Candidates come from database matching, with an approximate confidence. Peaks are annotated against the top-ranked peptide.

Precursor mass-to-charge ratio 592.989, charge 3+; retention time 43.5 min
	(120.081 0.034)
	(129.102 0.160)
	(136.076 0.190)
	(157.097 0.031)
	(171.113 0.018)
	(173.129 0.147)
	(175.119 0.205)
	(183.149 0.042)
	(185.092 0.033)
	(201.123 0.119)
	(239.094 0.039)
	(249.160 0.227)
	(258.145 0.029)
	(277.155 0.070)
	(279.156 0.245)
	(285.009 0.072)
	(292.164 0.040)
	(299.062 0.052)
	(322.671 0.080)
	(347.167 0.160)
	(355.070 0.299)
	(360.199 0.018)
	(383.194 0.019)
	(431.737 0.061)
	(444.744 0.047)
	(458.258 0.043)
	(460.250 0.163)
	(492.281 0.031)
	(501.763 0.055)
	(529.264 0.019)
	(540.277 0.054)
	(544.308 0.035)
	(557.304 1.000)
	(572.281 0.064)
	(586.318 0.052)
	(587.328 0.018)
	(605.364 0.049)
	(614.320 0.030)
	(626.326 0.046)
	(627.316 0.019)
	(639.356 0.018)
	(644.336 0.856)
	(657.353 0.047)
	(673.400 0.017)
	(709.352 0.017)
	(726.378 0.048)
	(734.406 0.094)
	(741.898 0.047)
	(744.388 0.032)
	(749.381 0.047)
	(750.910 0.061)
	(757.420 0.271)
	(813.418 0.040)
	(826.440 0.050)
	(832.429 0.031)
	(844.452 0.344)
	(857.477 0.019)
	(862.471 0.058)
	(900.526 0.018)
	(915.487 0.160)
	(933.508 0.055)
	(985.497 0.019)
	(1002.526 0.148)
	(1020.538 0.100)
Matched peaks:
- y1 +R, 175.119
- y3 +GD, 347.167
- y4 +L, 460.250
- y5 +P, 557.304
- y5++, 279.156
- y6 +S, 644.336
- y6++, 322.671
- y7 +L, 757.420
- y8 +S, 844.452
- y9 +A, 915.487
- y14++, 750.910
- y15++ +Y, 832.429
- b2 +LY, 277.155
- b4 +KS, 492.281
- b5 +L, 605.364
- b6 +E, 734.406
- b7 +Q, 862.471
- b7++, 431.737
- b8 +A, 933.508
- b9 +S, 1020.538
- y5-NH3, 540.277
- y6-H2O, 626.326
- y6-NH3, 627.316
- y8-H2O, 826.440
- y14-H2O++, 741.898
- b9-H2O, 1002.526
- b9-H2O++, 501.763
- a2, 249.160
- internal-SP-CO, 157.097
- internal-LG, 171.113
- internal-SL-CO, 173.129
- internal-SP, 185.092
- internal-SL, 201.123
- internal-YK, 292.164
- internal-PLGD, 383.194
- internal-KSLE, 458.258
- Y immonium, 136.076
Interpretation: LYKSLEQASLSPLGDR - near certain, 99%
PTMs: none
Explained intensity: 80%
Cleavages seen: 13 of 15
Observed mass: 1775.945 Da

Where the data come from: The sample was prepared from Homo sapiens. Protease: trypsin. Fragmentation was done with HCD.